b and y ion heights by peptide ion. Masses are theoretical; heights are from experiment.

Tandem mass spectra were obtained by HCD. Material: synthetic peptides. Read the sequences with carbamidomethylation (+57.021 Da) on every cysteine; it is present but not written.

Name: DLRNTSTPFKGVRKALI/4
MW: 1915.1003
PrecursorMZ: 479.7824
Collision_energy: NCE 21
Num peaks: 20
132.102 76 y1+
229.118 17 b2+
245.186 7 y2+
300.659 32 b5++
344.175 30 b6++
376.913 267 y10+++
394.698 59 b7++
410.596 47 y11+++
439.606 44 y12+++
473.289 15 y13+++
499.262 15 b4+
516.340 32 y9++
563.337 41 y15+++
564.866 999 y10++
595.676 154 b16+++
600.310 51 b5+
615.390 153 y11++
658.906 117 y12++
687.342 52 b6+
788.390 61 b7+

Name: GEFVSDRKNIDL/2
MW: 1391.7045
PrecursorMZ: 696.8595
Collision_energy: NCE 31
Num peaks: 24
132.102 25 y1+
187.071 394 b2+
247.129 57 y2+
334.140 744 b3+
360.213 23 y3+
433.208 78 b4+
474.256 29 y4+
480.759 111 y8++
517.257 310 b9++
520.240 27 b5+
530.293 170 y9++
573.799 187 b10++
603.828 391 y10++
631.312 571 b11++
635.267 25 b6+
668.349 45 y11++
758.452 212 y6+
791.368 41 b7+
873.479 153 y7+
919.463 210 b8+
960.511 999 y8+
1033.506 124 b9+
1059.579 343 y9+
1206.648 161 y10+

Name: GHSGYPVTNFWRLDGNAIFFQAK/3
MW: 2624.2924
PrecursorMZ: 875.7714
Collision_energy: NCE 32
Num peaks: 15
147.113 282 y1+
195.088 999 b2+
218.150 207 y2+
282.120 245 b3+
493.277 202 y4+
502.204 382 b5+
640.345 146 y5+
936.942 156 b17++
964.494 139 y16++
993.484 197 b18++
1062.555 874 y18++
1067.019 203 b19++
1144.087 214 y19++
1172.597 318 y20++
1216.113 419 y21++

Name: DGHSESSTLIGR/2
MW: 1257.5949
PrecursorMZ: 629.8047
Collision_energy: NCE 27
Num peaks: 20
175.119 44 y1+
232.140 199 y2+
310.115 642 b3+
345.224 87 y3+
397.147 240 b4+
458.309 51 y4+
526.189 182 b5+
543.781 999 y10++
559.356 74 y5+
572.291 265 y11++
613.221 78 b6+
646.388 167 y6+
700.253 21 b7+
733.420 409 y7+
801.301 19 b8+
862.463 384 y8+
914.385 50 b9+
949.495 933 y9+
1027.469 83 b10+
1084.491 12 b11+

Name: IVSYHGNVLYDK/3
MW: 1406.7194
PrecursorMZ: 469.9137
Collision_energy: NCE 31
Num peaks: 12
147.113 504 y1+
213.160 280 b2+
262.140 313 y2+
425.203 267 y3+
473.243 999 y8++
538.287 123 y4+
554.775 187 y9++
598.291 952 y10++
647.825 685 y11++
771.378 87 b7+
808.420 516 y7+
945.479 223 y8+